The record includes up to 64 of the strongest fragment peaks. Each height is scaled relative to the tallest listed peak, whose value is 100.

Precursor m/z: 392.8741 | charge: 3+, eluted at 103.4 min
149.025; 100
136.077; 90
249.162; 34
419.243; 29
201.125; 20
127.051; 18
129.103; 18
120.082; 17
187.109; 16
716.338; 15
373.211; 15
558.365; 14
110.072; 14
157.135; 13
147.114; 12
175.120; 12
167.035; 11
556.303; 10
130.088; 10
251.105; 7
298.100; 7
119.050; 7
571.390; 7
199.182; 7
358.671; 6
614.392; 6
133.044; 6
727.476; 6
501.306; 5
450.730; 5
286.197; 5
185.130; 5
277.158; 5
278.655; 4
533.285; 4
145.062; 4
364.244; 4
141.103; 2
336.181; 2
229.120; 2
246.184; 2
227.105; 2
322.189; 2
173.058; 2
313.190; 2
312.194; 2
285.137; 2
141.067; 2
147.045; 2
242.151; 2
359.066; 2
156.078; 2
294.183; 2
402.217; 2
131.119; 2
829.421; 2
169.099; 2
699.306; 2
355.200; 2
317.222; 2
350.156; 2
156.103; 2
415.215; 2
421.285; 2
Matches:
1. YIAIC[+57.0215]HPFR, very high, 99%
Chemical formula: C55H81N15O12S
Backbone bonds with an ion: 7 of 8
From protein: G-protein coupled receptor 39 (GPR39, O43194)
Protein positions: 134-142
Species: Homo sapiens
Neutral mass: 1175.600 Da
Fragment annotation: 110.072 [imm(H)]; 120.082 [imm(F)]; 133.044 [imm(C(cam))]; 136.077 [imm(Y)]; 157.135 [int. IA-CO]; 175.120 [y1]; 185.130 [int. IA]; 249.162 [a2]; 277.158 [b2]; 278.655 [y4++]; 298.100 [int. C[+57.0215]H]; 322.189 [y2]; 350.156 [y5-NH3++]; 358.671 [y5++]; 402.217 [y3-NH3]; 415.215 [y6++]; 419.243 [y3]; 450.730 [y7++]; 556.303 [y4]; 699.306 [y5-NH3]; 716.338 [y5]; 829.421 [y6]

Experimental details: The analysed material came from Homo sapiens. Proteins were cut into peptides with trypsin. Which fragmentation method? HCD.